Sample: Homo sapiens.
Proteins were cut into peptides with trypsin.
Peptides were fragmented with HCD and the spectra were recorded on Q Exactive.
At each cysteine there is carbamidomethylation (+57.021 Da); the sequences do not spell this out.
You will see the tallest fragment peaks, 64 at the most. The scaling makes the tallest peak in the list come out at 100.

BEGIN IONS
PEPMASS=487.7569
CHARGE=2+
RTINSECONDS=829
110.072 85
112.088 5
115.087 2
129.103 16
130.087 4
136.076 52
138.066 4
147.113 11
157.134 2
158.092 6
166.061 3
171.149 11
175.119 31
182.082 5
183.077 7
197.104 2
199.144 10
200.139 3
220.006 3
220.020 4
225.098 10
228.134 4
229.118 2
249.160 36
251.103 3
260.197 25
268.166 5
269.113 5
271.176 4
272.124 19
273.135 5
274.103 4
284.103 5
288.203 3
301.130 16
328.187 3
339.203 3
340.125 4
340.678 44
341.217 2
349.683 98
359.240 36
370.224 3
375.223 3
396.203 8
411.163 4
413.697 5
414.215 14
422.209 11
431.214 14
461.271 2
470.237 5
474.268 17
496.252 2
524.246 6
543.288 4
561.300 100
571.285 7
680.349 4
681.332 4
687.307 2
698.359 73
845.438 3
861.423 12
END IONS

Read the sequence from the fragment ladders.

Precursor record: m/z 487.7569 | charge 2+ | neutral mass 973.499 Da.

The y series goes from the C-terminus, and its starting value is water plus a proton (19.018):
y1 175.119: +156.101 = R
y2 288.203: +113.084 = L/I
y3 359.240: +71.037 = A
y4 474.268: +115.028 = D
y5 561.300: +87.032 = S
y6 698.359: +137.059 = H
y7 861.423: +163.064 = Y
Difference between MH+ and the last y ion: 113.08 = L/I

Here is the b series, read from the N-terminus and starting from a proton (1.007):
b 414.215: +413.208 = a stretch that the mass alone does not identify
b 687.307: +273.092 = perhaps S + W (order unknown)
Whole peptide (MH+, less water) minus the last b ion: 269.19 = perhaps L/I + R (order unknown)

It matches LYHSDAIR, which is 973.498 Da by calculation. These steps cannot tell L from I.

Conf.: confident
Annotation: 561.300 y5, 349.683 y6²⁺, 110.072 Imm-H, 698.359 y6, 136.076 Imm-Y, 340.678 y6-H2O²⁺, 359.240 y3, 249.160 a2, 175.119 y1, 474.268 y4, 301.130 int YH, 414.215 b3, 431.214 y7²⁺, 861.423 y7, 422.209 y7-H2O²⁺, 225.098 int HS, 396.203 b3-H2O, 158.092 y1-NH3, 273.135 int YH-CO, 112.088 Imm-R-NH3, 271.176 y2-NH3, 543.288 y5-H2O, 681.332 y6-NH3, 274.103 int SDA, 411.163 int HSDA, 680.349 y6-H2O, 340.125 int HSD, 288.203 y2, 687.307 b6, 197.104 int HS-CO